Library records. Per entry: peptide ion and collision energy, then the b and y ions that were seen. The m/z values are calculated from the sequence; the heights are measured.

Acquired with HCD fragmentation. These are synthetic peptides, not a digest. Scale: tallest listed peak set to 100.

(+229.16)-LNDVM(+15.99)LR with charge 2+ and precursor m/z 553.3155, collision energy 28
175.12 Th / 23 (y(1)+),
288.20 Th / 4 (y(2)+),
343.25 Th / 10 (b(1)+),
457.30 Th / 2 (b(2)+),
534.31 Th / 58 (y(4)+),
572.32 Th / 100 (b(3)+),
649.33 Th / 2 (y(5)+),
671.39 Th / 13 (b(4)+),
763.38 Th / 7 (y(6)+),
818.43 Th / 14 (b(5)+),
931.51 Th / 6 (b(6)+)

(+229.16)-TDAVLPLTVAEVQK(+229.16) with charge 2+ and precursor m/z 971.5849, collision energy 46
331.22 Th / 9 (b(1)+),
376.28 Th / 15 (y(1)+),
446.24 Th / 100 (b(2)+),
504.33 Th / 10 (y(2)+),
517.28 Th / 71 (b(3)+),
603.40 Th / 5 (y(3)+),
616.35 Th / 36 (b(4)+),
729.43 Th / 15 (b(5)+),
732.45 Th / 2 (y(4)+),
803.48 Th / 3 (y(5)+)

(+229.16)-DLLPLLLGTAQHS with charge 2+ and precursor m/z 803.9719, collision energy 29
243.11 Th / 98 (y(2)+),
345.20 Th / 22 (b(1)+),
371.17 Th / 18 (y(3)+),
442.20 Th / 16 (y(4)+),
458.28 Th / 30 (b(2)+),
543.25 Th / 13 (y(5)+),
571.37 Th / 100 (b(3)+),
600.27 Th / 26 (y(6)+),
668.42 Th / 5 (b(4)+),
713.36 Th / 14 (y(7)+),
751.45 Th / 49 (b(12)++),
781.50 Th / 38 (b(5)+),
826.44 Th / 7 (y(8)+),
894.59 Th / 52 (b(6)+),
1007.67 Th / 37 (b(7)+),
1036.58 Th / 29 (y(10)+),
1064.69 Th / 13 (b(8)+),
1165.74 Th / 12 (b(9)+),
1236.78 Th / 13 (b(10)+),
1364.84 Th / 33 (b(11)+)

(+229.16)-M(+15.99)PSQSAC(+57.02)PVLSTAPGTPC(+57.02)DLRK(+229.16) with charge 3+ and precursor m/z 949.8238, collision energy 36
323.23 Th / 29 (y(3)++),
376.28 Th / 15 (y(1)+),
377.21 Th / 22 (b(1)+),
474.26 Th / 2 (b(2)+),
509.29 Th / 11 (y(6)++),
532.38 Th / 2 (y(2)+),
561.29 Th / 3 (b(3)+),
636.85 Th / 50 (y(9)++),
645.46 Th / 32 (y(3)+),
672.37 Th / 13 (y(10)++),
689.35 Th / 8 (b(4)+),
722.89 Th / 7 (y(11)++),
760.49 Th / 2 (y(4)+),
766.41 Th / 11 (y(12)++),
776.38 Th / 7 (b(5)+),
822.95 Th / 10 (y(13)++),
847.42 Th / 24 (b(6)+),
920.52 Th / 2 (y(5)+),
921.01 Th / 16 (y(15)++),
1001.03 Th / 5 (y(16)++),
1007.45 Th / 50 (b(7)+),
1017.57 Th / 22 (y(6)+),
1036.55 Th / 3 (y(17)++),
1080.06 Th / 2 (y(18)++),
1118.62 Th / 5 (y(7)+),
1175.64 Th / 11 (y(8)+),
1203.57 Th / 10 (b(9)+),
1236.13 Th / 10 (y(21)++),
1236.60 Th / 12 (b(21)++),
1272.69 Th / 100 (y(9)+),
1343.73 Th / 17 (y(10)+),
1444.78 Th / 13 (y(11)+),
1531.81 Th / 20 (y(12)+),
1644.89 Th / 9 (y(13)+),
1841.02 Th / 3 (y(15)+)